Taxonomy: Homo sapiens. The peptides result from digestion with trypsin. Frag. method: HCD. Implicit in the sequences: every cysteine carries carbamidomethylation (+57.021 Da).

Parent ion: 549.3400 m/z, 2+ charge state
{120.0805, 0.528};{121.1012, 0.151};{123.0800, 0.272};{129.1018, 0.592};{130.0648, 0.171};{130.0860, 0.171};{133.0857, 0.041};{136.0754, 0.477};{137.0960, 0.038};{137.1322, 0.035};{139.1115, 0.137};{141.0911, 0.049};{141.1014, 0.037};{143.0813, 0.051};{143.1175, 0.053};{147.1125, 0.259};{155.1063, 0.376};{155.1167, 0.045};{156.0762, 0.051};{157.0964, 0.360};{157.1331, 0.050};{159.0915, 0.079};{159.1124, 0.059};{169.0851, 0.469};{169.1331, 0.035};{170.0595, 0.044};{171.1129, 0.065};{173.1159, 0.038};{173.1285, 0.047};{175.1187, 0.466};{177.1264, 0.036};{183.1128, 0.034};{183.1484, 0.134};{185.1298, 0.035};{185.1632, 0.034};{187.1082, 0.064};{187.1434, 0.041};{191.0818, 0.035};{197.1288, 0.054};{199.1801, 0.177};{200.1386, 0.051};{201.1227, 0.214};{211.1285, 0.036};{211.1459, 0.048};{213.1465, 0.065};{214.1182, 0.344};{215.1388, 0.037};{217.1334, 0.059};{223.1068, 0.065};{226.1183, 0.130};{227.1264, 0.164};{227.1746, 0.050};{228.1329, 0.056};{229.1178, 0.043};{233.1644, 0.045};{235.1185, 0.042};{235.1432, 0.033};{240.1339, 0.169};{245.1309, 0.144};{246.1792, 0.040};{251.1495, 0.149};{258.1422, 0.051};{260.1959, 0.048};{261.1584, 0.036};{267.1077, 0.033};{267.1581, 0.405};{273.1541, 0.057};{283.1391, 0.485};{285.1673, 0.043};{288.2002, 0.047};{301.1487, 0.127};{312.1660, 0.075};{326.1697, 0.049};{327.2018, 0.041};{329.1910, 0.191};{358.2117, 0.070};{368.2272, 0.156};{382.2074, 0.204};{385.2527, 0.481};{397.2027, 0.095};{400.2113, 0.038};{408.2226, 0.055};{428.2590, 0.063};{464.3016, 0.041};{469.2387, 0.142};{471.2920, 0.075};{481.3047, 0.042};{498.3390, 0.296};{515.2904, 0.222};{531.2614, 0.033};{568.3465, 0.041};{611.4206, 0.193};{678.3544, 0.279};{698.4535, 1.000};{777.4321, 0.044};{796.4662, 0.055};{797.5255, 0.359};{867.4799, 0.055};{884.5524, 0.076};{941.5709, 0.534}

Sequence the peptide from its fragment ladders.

For precursor m/z 549.3400 and charge 2+: neutral mass 1096.665 Da.

Reading from the C-terminal end, the y series starts at water plus a proton (19.018):
y1 175.1187: +156.1009 = R
y2 288.2002: +113.0815 = L/I
y3 385.2527: +97.0525 = P
y4 498.3390: +113.0863 = L/I
y5 611.4206: +113.0816 = L/I
y6 698.4535: +87.0329 = S
y7 797.5255: +99.0720 = V
y8 884.5524: +87.0269 = S
y9 941.5709: +57.0185 = G
From the final y ion to the full peptide (MH+): 156.10 = a gap that may be R, or G + V (this step gives no order)

b series, N-terminal residue first, counted from a proton (1.007):
b? 157.0964: +156.0891 = a gap that may be R, or G + V (this step gives no order)
b? 214.1182: +57.0218 = G
b? 301.1487: +87.0305 = S
b? 400.2113: +99.0626 = V

Partial sequence: [gap 156.0891]GSVSLLPLR. I and L are not distinguished.

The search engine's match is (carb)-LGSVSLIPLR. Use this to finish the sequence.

Gap 156.0891 -> (carb)-L (156.090)
The whole peptide comes to 1096.660 Da, against 1096.665 measured.

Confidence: probable, 90%
Ions assigned: 129.1018 [a1], 157.0964 [b1], 159.1124 [internal SV-CO], 173.1285 [internal SL-CO], 175.1187 [y1], 183.1128 [internal SL-H2O], 187.1082 [internal SV], 199.1801 [internal LI-CO], 201.1227 [internal SL], 214.1182 [b2], 227.1746 [internal LI], 273.1541 [a3], 283.1391 [b3-H2O], 288.2002 [y2], 301.1487 [b3], 368.2272 [y3-NH3], 382.2074 [b4-H2O], 385.2527 [y3], 400.2113 [b4], 469.2387 [b5-H2O], 471.2920 [y9^2], 481.3047 [y4-NH3], 498.3390 [y4], 611.4206 [y5], 698.4535 [y6], 797.5255 [y7], 884.5524 [y8], 941.5709 [y9]